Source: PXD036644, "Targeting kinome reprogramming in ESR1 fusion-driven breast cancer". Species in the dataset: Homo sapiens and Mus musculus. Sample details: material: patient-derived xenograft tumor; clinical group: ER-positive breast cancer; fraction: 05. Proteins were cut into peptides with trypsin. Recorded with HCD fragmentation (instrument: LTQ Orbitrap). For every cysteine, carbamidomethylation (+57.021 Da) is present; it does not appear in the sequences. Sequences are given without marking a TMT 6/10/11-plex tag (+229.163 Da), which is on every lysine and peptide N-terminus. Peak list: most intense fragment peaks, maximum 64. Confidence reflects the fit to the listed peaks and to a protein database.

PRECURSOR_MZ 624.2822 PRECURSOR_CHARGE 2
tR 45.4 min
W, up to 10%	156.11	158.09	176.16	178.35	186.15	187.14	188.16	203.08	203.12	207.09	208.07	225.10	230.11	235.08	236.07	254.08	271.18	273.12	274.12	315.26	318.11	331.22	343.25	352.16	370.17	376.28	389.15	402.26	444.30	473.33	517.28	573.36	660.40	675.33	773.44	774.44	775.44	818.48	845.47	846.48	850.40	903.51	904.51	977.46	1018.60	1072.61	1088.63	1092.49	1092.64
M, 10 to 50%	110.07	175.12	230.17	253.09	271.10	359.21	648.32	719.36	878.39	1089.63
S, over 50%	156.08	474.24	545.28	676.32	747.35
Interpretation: EDAMAMVDH
Certainty: 0.99
Modifications: only the fixed ones
Theoretical neutral mass: 1246.5525 Da
Error: -2.1 ppm
Matched intensity: 82%
Bonds covered: 8 of 8
Observed mass: 1246.550 Da
Peptide ends: one end was not made by the enzyme
Residues the ladder does not order: none
Fragment ions: 156.08 = y1 | 271.10 = y2 | 370.17 = y3 | 359.21 = b1 | 474.24 = b2 | 545.28 = b3 | 676.32 = b4 | 747.35 = b5 | 878.39 = b6 | 977.46 = b7 | 1092.49 = b8 | 253.09 = y2-H2O | 352.16 = y3-H2O | 331.22 = a1 | 517.28 = a3 | 648.32 = a4 | 719.36 = a5 | 850.40 = a6 | 203.08 = int AM | 274.12 = int AMA | 318.11 = int DAM | 389.15 = int DAMA | 110.07 = immonium H | 230.17 = intact tag